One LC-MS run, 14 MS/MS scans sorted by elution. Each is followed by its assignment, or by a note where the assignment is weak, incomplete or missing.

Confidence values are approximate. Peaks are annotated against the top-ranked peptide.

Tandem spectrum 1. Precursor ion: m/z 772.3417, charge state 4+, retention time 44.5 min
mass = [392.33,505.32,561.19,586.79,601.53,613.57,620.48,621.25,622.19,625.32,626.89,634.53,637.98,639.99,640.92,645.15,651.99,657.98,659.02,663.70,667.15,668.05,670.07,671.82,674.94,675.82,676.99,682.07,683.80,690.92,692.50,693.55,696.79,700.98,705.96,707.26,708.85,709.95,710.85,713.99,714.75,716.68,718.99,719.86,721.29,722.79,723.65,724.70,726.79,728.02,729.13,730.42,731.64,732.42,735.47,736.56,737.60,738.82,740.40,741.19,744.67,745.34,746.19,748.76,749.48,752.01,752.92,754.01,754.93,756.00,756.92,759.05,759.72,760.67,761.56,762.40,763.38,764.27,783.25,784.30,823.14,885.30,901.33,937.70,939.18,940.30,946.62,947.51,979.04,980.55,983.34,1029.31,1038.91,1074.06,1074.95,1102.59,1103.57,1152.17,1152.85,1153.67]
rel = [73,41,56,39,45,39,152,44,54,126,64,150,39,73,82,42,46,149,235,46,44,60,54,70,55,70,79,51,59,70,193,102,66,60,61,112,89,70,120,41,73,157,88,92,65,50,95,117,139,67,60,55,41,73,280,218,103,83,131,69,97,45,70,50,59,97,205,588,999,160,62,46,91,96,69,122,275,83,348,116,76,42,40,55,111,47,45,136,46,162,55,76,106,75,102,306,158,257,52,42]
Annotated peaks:
620.48,y5
783.25,y6
1038.91,b21++
1102.59,b23++
735.47,b23+++
1152.17,b24++
784.30,y6 M+1
Putative peptide: SC(cam)VDLAAHGGGNNDKYSQSGGAGVYC(cam)ANQK with an M+1 precursor
Probability: 0.60
Competing matches: other - 0.40

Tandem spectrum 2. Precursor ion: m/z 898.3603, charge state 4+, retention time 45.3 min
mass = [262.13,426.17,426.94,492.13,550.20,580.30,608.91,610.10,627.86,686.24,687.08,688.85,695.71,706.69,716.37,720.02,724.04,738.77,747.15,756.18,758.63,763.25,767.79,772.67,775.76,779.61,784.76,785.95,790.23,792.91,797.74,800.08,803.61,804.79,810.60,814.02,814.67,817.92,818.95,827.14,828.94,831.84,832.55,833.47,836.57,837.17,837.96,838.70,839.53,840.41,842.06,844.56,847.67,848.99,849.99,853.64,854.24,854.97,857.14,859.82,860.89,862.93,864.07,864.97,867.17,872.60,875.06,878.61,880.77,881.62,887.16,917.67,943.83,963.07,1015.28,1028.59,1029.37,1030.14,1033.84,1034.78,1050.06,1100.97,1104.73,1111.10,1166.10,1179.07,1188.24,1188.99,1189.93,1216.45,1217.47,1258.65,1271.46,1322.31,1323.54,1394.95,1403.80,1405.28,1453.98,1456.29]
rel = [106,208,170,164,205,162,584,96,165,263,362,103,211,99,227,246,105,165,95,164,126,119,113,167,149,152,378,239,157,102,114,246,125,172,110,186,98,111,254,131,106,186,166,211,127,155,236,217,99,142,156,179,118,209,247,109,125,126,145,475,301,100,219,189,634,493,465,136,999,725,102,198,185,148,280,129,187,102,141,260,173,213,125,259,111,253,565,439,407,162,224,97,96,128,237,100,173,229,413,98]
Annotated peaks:
262.13,y2
492.13,y4
686.24,y6
608.91,y12++
867.17,b8
859.82,b16++
1188.24,b22++
1322.31,b26++
1403.80,b27++
1216.45,y12 or b23++
Putative peptide: TGSEDGC(cam)C(cam)GHGEADREGASYYN(deam)GPGGYVHGTESR
Probability: 0.40
Competing matches: other - 0.60

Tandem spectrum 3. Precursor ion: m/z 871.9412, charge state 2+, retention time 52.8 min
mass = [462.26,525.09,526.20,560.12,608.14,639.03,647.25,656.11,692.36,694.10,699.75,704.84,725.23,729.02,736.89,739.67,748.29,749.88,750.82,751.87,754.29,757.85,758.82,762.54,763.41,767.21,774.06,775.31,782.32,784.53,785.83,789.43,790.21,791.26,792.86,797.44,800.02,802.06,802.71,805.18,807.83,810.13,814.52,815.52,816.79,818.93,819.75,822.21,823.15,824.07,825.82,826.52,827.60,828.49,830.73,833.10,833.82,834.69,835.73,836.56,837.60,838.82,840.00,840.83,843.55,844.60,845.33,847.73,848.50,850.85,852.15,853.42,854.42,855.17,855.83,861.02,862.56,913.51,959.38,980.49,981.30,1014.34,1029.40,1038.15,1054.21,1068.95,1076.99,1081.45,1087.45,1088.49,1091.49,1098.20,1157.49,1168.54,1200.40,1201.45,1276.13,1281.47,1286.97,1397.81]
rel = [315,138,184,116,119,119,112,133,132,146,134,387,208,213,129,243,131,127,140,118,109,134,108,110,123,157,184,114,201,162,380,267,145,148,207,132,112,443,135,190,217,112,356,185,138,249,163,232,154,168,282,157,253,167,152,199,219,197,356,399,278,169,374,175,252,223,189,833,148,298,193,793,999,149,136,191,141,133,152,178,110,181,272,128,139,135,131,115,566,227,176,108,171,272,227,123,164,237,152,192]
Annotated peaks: no assignments
Putative peptide: no peptide assigned

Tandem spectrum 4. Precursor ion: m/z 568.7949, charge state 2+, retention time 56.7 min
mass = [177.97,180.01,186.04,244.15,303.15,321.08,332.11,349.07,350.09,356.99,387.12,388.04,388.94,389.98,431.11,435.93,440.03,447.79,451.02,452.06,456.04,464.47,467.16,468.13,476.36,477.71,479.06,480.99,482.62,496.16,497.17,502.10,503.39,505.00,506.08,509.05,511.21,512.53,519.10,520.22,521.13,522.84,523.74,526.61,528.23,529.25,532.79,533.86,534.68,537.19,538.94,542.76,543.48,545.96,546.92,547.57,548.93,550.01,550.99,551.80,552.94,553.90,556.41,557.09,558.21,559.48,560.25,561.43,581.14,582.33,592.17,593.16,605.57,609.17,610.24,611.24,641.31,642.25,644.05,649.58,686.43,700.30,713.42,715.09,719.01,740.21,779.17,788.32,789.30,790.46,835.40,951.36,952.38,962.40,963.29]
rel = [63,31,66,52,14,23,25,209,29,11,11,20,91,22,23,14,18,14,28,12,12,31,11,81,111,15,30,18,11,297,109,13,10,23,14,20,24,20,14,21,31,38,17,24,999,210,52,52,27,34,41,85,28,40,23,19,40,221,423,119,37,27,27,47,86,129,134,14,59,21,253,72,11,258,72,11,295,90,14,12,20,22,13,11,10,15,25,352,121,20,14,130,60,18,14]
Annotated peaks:
431.11,y3
528.23,y4
641.31,y5
788.32,y6
951.36,y7
476.36,y7++
186.04,b2
349.07,b3
496.16,b4
609.17,b5
511.21,y4-NH3
468.13,a4
559.48,precursor-H2O++
350.09,b3 M+1
497.17,b4 M+1
529.25,y4 M+1
610.24,b5 M+1
642.25,y5 M+1
789.30,y6 M+1
952.38,y7 M+1
Putative peptide: (cam)-AGYFLPQQR
Probability: 0.70
Competing matches: other - 0.30

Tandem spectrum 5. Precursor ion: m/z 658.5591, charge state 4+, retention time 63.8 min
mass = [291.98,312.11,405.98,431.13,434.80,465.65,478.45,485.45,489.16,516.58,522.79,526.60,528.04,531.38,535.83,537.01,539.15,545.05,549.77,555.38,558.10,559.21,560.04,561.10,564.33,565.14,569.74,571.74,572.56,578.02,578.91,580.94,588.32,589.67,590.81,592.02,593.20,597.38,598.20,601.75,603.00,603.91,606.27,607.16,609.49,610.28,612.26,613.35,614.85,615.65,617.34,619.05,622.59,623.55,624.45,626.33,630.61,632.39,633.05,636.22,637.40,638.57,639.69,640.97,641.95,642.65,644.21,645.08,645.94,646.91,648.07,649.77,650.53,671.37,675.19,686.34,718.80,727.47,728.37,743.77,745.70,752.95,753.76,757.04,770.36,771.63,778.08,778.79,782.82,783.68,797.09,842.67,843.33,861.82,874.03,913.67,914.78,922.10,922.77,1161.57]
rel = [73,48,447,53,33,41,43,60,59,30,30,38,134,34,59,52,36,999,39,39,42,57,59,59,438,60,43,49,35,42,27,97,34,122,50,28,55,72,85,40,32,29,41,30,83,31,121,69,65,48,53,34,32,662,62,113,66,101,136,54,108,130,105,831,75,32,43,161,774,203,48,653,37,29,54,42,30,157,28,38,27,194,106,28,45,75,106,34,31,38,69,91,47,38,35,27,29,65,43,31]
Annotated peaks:
312.11,y2
528.04,y4
564.33,y11++
645.94,y12++
727.47,y13++
778.08,y14++
842.67,y15++
589.67,b10++
752.95,b12++
Putative peptide: EPHVIVLC(cam)ETYYGDGTPTATN(deam)HR
Probability: 0.90
Elemental formula: C114H171N31O39S
Cleavages seen: 7 of 22
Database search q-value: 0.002

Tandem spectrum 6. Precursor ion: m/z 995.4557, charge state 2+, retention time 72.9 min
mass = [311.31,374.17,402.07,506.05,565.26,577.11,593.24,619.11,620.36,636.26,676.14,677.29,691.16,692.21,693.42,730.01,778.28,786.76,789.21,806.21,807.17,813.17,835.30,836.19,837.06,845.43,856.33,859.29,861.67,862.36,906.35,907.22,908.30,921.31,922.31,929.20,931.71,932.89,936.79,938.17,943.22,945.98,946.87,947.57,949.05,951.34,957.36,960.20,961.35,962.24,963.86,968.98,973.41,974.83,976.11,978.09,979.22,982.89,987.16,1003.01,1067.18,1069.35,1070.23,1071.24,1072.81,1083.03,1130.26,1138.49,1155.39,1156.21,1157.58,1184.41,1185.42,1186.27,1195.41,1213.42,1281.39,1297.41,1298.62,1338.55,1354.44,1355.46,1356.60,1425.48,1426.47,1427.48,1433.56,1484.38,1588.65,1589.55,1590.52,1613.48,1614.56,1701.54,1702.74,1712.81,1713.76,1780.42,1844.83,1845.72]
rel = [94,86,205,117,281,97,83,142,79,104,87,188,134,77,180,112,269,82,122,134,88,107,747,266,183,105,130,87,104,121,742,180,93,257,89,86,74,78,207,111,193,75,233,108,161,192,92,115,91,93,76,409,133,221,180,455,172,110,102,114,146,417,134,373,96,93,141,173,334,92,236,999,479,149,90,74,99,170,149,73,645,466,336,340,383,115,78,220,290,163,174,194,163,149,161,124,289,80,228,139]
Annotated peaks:
506.05,y4
577.11,y5
691.16,y6
778.28,y7
835.30,y8
906.35,y9
1069.35,y10
1184.41,y11
1297.41,y12
1354.44,y13
1425.48,y14
1588.65,y15
931.71,y17++
402.07,b3
565.26,b4
636.26,b5
806.21,b7
921.31,b8
1155.39,b10
1613.48,b15
1281.39,b12-H2O
374.17,a3
692.21,y6 M+1
807.17,b7 M+1
836.19,y8 M+1
907.22,y9 M+1
922.31,b8 M+1
1070.23,y10 M+1
1156.21,b10 M+1
1185.42,y11 M+1
1355.46,y13 M+1
1589.55,y15 M+1
1614.56,b15 M+1
Putative peptide: (cam)-AC(cam)IYAGLDYAGSNAEVMK
Probability: 0.80
Competing matches: other - 0.20

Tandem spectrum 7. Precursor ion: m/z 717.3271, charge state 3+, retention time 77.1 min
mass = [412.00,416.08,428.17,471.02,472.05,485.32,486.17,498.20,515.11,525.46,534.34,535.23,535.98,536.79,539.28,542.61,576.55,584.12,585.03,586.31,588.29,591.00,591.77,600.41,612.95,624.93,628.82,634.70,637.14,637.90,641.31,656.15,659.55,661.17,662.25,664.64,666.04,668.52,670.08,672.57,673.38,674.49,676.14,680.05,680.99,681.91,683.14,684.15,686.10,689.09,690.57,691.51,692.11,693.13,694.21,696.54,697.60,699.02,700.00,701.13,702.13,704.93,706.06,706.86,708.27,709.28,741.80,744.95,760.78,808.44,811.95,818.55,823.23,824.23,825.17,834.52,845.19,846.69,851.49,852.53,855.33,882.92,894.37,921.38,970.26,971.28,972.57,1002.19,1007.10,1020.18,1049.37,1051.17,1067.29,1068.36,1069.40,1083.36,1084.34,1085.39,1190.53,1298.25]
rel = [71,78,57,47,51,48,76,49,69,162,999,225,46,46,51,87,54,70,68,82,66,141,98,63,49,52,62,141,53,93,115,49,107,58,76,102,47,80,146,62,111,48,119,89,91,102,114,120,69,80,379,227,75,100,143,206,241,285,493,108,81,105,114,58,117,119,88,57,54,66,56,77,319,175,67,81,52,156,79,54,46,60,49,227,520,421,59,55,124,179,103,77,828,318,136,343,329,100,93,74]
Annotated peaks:
661.17,y5
855.33,y7
1067.29,y9
534.34,y9++
1007.10,y16++
416.08,b3
823.23,b6
1083.36,b8
542.61,b8++
1049.37,y9-H2O
692.11,b5-H2O
591.00,y10++ or b9++
970.26,y8 or b7
824.23,b6 M+1
1068.36,y9 M+1
Putative peptide: HYDYMLFLPN(deam)GHSYYTK
Probability: 0.90
Elemental formula: C102H136N22O28S
Cleavages seen: 6 of 16
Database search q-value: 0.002

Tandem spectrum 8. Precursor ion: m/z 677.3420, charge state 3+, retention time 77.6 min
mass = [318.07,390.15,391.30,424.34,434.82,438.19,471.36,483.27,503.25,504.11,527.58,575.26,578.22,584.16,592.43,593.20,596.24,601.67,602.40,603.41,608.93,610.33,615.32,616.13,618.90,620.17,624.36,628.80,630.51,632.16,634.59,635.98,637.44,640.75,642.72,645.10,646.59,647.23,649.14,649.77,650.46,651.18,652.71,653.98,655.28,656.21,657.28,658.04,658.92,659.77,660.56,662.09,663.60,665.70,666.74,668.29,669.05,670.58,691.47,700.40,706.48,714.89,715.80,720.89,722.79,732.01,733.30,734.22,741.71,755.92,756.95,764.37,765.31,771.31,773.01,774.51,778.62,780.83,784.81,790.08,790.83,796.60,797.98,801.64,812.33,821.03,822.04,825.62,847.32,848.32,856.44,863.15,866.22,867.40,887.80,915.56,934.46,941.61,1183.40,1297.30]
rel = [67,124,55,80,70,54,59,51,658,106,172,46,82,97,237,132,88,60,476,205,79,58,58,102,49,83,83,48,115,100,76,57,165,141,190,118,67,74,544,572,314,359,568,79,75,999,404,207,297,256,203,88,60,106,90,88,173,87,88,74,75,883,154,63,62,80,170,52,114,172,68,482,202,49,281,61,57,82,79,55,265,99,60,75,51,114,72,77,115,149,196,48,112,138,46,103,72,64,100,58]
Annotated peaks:
390.15,y3
503.25,y4
602.40,y5
733.30,y6
847.32,y7
784.81,y13++
578.22,y14+++
575.26,b4
941.61,b7
1183.40,b9
592.43,b9++
649.77,b10++
714.89,b11++
764.37,b12++
821.03,b13++
504.11,y4 M+1
603.41,y5 M+1
734.22,y6 M+1
Putative peptide: (cam)-IQYLHNDLENMVLNTR
Probability: 0.70
Competing matches: other - 0.30

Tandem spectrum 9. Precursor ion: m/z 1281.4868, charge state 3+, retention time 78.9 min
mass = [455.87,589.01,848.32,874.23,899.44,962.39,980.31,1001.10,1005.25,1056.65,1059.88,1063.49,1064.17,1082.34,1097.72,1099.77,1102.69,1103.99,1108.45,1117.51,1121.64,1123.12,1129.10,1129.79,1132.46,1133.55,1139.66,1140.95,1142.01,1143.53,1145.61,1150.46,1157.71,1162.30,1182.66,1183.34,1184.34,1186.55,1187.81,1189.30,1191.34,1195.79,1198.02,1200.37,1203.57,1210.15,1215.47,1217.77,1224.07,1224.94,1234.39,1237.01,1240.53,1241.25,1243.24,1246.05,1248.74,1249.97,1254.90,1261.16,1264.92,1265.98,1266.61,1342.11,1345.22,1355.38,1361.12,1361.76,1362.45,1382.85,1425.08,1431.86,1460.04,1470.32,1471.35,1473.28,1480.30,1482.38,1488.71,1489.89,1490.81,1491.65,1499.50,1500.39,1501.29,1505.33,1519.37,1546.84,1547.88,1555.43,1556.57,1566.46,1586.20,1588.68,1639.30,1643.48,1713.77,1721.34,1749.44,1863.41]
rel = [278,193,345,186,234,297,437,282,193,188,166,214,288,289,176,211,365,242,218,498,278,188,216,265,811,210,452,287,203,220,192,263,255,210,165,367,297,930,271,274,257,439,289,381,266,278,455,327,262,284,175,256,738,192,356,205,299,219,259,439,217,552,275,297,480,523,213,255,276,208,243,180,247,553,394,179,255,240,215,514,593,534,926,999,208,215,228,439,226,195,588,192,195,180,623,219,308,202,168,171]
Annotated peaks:
980.31,y8
1355.38,y11
1470.32,y12
1102.69,y19++
1182.66,y20++
1361.76,y24++
1499.50,y26++
1555.43,y27++
1005.25,b8
1129.79,b20++
1186.55,b21++
962.39,y8-H2O
1566.46,y13-NH3
1588.68,b28-H2O++
1471.35,y12 M+1
Putative peptide: C(cam)IDETLIC(cam)DGVSDC(cam)SDSSDEIDC(cam)NTC(cam)DGPNDFR with an M+1 precursor
Probability: 0.90
Elemental formula: C148H229N43O67S5
Cleavages seen: 10 of 32
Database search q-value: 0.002

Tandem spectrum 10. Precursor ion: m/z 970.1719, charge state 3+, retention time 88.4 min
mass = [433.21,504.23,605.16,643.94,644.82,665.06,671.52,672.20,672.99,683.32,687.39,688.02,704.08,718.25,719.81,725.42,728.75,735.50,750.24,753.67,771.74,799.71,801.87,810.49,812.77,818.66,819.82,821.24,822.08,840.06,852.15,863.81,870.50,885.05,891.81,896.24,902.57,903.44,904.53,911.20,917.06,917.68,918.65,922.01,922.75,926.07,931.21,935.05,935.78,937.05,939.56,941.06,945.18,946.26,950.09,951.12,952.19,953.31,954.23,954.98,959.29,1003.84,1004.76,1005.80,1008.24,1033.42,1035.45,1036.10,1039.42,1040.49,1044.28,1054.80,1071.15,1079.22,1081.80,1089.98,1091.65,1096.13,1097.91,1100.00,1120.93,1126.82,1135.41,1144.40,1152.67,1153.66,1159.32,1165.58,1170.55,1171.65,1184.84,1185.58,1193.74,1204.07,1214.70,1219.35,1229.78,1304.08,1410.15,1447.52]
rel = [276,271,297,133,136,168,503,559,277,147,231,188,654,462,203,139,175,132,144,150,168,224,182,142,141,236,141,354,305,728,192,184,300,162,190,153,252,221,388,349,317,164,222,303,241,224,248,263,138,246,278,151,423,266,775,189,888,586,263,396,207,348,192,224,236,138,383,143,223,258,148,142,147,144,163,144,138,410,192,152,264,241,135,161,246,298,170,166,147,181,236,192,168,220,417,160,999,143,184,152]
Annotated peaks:
433.21,y4
504.23,y5
605.16,y6
718.25,y7
902.57,y9
1035.45,y19++
683.32,b6
1165.58,b10
1003.84,b18++
1039.42,b19++
1096.13,b20++
1152.67,b21++
1229.78,b23-H2O++
Putative peptide: (cam)-DKGLVLGVYYNENVQGEAAILTASAQK
Probability: 0.70
Competing matches: other - 0.30

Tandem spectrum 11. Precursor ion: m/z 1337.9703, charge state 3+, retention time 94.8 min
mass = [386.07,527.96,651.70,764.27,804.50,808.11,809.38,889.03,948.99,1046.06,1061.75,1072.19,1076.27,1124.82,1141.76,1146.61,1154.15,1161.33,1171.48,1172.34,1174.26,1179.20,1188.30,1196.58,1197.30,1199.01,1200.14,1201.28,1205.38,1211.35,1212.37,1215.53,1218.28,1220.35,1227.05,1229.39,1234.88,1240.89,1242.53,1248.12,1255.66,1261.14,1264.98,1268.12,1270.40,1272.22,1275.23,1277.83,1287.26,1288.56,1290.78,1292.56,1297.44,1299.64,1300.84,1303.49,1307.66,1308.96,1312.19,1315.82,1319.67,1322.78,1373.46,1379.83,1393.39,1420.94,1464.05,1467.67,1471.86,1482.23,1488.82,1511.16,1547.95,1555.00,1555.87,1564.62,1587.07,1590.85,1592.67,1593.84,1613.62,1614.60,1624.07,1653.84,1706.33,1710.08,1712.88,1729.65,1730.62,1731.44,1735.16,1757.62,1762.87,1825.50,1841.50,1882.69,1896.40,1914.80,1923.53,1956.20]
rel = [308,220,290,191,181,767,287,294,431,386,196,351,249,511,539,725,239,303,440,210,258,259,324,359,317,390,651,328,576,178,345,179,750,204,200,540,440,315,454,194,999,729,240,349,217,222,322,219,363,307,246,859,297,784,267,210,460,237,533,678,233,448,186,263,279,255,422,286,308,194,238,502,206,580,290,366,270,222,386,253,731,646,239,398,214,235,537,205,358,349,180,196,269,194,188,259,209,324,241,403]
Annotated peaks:
1218.28,y11
1188.30,y22++
1270.40,y23++
1319.67,y24++
1712.88,y31++
1471.86,b14
1141.76,b21++
1199.01,b22++
1076.27,b20-H2O++
1762.87,b33-H2O++
1923.53,b36-H2O++
1613.62,y15 or y29++
Putative peptide: GSLSLKPTDLC(cam)LSVYEGYANLDPANISADEYNAYSAK with an M+2 precursor
Probability: 0.50
Competing matches: GSLSLKPTDLC(cam)LSVYEGYANLDPAN(deam)ISADEYNAYSAK with an M+1 precursor - 0.20; GSLSLKPTDLC(cam)LSVYEGYANLDPANISADEYN(deam)AYSAK with an M+1 precursor - 0.10; other - 0.20
Deamidation and a 13C precursor both add about 1 Da.

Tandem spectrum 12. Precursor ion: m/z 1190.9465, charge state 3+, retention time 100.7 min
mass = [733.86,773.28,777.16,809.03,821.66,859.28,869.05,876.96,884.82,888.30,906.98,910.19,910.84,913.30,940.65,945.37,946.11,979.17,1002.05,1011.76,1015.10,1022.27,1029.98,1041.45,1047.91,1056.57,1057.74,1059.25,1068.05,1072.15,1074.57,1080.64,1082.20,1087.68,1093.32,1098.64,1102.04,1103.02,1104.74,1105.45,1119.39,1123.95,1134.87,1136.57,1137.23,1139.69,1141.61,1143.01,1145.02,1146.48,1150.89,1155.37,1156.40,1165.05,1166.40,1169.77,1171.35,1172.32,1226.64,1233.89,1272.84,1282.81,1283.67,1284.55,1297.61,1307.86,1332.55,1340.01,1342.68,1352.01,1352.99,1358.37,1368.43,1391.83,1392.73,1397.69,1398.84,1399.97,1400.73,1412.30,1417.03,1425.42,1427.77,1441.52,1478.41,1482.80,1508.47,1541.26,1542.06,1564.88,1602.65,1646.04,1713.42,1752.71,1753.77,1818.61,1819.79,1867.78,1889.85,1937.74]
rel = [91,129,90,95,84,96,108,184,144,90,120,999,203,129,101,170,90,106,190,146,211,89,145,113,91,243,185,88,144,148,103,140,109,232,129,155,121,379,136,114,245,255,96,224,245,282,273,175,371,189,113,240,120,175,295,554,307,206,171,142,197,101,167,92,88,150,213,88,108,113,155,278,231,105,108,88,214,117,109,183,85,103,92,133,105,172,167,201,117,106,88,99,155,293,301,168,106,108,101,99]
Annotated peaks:
910.19,y18++
1889.85,y19
1059.25,y21++
1087.68,y22++
1342.68,y27++
1564.88,y31++
1171.35,b11
1397.69,b13
876.96,b17++
1169.77,b23++
1002.05,y20++ or b20-H2O++
1172.32,b11 M+1
Putative peptide: (cam)-VKGTTDDLANVILGNLAPGNDDSFNISPVAVTASK
Probability: 0.35
Competing matches: other - 0.65

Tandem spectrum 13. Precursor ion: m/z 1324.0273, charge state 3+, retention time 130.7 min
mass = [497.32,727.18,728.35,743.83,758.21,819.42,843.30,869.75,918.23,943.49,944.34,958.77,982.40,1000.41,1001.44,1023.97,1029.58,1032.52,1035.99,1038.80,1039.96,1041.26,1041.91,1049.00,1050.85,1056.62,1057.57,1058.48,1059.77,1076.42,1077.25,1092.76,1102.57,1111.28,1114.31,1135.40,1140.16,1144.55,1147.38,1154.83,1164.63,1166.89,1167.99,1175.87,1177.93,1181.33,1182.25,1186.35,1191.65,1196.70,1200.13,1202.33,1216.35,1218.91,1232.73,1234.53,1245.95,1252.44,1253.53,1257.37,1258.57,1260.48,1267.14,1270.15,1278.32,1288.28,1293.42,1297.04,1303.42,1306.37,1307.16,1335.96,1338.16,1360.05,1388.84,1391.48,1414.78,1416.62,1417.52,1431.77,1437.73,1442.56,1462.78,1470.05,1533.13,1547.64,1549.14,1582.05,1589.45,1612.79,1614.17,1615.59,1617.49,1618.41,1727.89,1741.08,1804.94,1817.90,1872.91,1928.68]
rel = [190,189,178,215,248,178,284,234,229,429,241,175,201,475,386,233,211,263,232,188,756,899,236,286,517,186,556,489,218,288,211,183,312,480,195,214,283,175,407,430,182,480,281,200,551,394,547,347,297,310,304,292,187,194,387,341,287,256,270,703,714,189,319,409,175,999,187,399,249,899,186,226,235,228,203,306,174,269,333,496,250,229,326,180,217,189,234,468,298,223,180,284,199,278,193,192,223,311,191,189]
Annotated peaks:
943.49,y9
1000.41,y10
1547.64,y15
1177.93,y23++
1817.90,b17
1391.48,b26++
1041.26,b20-H2O++
1612.79,b31-H2O++
944.34,y9 M+1
1001.44,y10 M+1
Putative peptide: FVEPQPADLAALYAESDPLAPIIFVLSTGTDPAADLLK with an M+1 precursor
Probability: 0.45
Competing matches: other - 0.55

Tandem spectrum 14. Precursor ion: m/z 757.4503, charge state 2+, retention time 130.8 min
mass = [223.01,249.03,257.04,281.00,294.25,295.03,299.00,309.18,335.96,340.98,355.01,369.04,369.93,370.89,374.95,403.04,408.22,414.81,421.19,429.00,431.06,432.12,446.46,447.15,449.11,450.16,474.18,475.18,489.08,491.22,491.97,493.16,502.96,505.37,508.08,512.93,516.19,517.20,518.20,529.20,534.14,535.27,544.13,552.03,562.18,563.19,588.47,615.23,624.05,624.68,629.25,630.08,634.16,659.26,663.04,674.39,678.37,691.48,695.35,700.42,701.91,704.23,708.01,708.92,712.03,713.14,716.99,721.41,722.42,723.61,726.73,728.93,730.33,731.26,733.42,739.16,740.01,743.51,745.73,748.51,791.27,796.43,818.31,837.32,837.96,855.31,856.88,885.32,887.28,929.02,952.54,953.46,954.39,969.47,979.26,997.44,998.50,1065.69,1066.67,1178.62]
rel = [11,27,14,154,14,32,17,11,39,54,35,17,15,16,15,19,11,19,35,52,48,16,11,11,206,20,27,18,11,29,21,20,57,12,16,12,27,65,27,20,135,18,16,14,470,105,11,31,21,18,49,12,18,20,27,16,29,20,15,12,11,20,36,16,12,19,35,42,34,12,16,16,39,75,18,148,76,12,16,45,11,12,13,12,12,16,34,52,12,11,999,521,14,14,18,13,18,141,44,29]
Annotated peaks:
516.19,y4
629.25,y5
952.54,y8
1065.69,y9
1178.62,y10
335.96,b3
449.11,b4
562.18,b5
659.26,b6
885.32,b8
431.06,b4-H2O
421.19,a4
534.14,a5
748.51,precursor-H2O++
450.16,b4 M+1
563.19,b5 M+1
630.08,y5 M+1
953.46,y8 M+1
1066.67,y9 M+1
Putative peptide: N(deam)GYLIPLLIDLLR
Probability: 0.80
Competing matches: other - 0.20

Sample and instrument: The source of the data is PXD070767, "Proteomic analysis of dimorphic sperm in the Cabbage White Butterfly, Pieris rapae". The sample under study is from Pieris rapae rapae. The study characterizes the sperm proteome of the Cabbage White butterfly, comparing fertilizing eupyrene sperm with anucleate apyrene sperm. Sperm morphs were separated by panning from wild-caught adult males, pooled three males per biological replicate (six per morph), and analyzed label-free with technical replicates. Sample conditions: health: wild-caught adult male. The digesting enzyme was trypsin. Precursors were fragmented using CID; instrument: Orbitrap Fusion Lumos. MS2 resolution: low (0.5 m/z tolerance).